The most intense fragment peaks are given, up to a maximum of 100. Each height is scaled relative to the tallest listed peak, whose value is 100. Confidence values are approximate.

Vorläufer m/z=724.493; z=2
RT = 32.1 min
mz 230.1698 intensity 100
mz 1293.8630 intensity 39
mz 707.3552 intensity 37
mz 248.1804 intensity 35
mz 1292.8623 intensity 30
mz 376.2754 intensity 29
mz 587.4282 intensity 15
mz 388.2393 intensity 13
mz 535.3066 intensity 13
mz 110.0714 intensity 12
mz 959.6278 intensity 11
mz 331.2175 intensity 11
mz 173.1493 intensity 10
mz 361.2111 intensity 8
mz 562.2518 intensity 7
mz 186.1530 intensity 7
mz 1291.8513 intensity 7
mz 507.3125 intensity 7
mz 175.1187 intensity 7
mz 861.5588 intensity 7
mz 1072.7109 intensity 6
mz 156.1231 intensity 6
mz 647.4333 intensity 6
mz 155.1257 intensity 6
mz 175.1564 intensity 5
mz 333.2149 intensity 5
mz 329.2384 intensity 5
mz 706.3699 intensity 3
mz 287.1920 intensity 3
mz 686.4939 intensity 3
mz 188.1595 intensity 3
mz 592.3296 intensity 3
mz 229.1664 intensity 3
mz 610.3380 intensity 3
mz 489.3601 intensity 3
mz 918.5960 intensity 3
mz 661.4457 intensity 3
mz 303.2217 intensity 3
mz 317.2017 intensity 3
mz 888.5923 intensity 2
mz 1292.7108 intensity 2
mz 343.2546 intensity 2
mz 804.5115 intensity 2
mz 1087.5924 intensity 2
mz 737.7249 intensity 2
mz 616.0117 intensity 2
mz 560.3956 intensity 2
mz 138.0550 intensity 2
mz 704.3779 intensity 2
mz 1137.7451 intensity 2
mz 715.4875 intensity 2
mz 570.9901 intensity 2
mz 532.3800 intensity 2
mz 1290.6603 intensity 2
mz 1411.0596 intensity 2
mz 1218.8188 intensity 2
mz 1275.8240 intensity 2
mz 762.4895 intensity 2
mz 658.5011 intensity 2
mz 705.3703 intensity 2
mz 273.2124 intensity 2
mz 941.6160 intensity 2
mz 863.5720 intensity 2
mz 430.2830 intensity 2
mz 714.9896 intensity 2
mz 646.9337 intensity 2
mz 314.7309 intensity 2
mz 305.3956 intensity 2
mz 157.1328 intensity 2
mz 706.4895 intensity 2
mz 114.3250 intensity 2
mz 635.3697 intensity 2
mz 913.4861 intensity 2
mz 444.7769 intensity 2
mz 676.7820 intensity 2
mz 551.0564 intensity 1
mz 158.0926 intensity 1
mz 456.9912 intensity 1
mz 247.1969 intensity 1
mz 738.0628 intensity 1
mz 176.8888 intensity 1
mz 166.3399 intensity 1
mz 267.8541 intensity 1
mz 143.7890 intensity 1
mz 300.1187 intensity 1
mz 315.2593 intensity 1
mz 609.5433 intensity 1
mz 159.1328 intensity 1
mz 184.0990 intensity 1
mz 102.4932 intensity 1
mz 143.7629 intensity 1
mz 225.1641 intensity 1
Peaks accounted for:
230.1698 cleaved tag
376.2754 y1
489.3601 y2
560.3956 y3
587.4282 b1
658.5011 a2
661.4457 y4
686.4939 b2
715.4875 p-H2O++
762.4895 y5
861.5588 y6
888.5923 b4
941.6160 b5-H2O
959.6278 b5
1072.7109 b6
Proposed peptide: [+229.1629]-K[+229.1629]VTTAIK[+229.1629], probability 99%
Mods: a TMT 6/10/11-plex tag on the N-terminus, a TMT 6/10/11-plex tag on K1 and a TMT 6/10/11-plex tag on K7; Intensity explained: 33%; Bond coverage: 6 of 6; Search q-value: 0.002; Neutral mass: 1446.971 Da

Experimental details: The enzyme used for digestion was trypsin. The instrument was Q Exactive, and the fragmentation method was HCD.